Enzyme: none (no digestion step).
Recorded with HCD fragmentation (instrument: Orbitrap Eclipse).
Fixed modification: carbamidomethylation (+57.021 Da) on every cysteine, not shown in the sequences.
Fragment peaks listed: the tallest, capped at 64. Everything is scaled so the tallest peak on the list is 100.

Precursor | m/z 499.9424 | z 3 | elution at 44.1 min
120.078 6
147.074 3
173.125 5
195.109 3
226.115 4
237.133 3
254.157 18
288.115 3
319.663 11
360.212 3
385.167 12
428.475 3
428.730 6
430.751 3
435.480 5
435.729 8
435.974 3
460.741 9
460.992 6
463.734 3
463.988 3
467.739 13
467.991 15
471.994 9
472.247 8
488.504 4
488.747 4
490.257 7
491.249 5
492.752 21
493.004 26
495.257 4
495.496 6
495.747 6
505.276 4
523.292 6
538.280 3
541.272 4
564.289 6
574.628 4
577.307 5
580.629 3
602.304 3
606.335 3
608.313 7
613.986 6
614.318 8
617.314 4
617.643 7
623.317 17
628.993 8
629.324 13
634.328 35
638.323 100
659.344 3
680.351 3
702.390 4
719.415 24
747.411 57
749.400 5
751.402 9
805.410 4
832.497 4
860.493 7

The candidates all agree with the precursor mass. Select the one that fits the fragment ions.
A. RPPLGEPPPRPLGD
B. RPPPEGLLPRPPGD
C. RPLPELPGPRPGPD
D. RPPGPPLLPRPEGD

Best fit: B
Matched b and y ions stand at 3 for A, 12 for B, 8 for C and 1 for D.

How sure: 99%
Interpreted peaks: 195.11 -> PP internal | 237.13 -> b2-NH3 | 254.16 -> b2 | 288.12 -> y3 | 319.66 -> y6^2 | 385.17 -> y4 | 430.75 -> b8^2 | 541.27 -> y5 | 577.31 -> b5 | 606.34 -> a6 | 614.32 -> y12-NH3^2 | 634.33 -> b6 | 638.32 -> y6 | 719.42 -> a7 | 747.41 -> b7 | 751.40 -> y7 | 832.50 -> a8 | 860.49 -> b8